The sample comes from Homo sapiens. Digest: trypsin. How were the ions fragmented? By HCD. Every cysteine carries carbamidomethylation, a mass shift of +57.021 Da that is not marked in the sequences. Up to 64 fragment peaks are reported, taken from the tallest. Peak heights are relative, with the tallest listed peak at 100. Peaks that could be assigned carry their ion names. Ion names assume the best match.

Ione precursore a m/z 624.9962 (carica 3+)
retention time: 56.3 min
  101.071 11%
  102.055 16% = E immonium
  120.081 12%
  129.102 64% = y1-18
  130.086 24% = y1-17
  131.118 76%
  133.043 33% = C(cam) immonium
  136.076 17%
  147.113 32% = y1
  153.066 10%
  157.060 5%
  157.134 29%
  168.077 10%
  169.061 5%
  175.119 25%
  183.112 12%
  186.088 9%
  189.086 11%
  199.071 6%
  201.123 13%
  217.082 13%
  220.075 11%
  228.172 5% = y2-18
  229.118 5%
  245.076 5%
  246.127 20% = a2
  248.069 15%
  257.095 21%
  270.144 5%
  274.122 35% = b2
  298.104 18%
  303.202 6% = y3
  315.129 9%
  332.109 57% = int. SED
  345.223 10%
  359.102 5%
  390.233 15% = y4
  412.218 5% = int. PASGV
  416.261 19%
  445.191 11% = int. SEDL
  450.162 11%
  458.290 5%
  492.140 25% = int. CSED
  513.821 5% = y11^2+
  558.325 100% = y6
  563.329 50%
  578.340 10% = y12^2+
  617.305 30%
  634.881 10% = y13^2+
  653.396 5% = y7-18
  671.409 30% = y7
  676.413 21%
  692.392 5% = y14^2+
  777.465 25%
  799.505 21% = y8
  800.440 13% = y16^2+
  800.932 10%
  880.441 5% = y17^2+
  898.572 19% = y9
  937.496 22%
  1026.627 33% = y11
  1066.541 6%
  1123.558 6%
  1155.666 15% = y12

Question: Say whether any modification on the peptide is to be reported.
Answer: None to report.

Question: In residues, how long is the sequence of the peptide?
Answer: A total of 18 residues.

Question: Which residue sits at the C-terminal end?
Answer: K (lysine).

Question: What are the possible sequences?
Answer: ICSEDLEGAVKLPASGVK - 0.99

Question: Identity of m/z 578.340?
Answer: Ion: y12^2+. m/z: 578.340. Corresponds to the last 12 residues (EGAVKLPASGVK), charge 2+.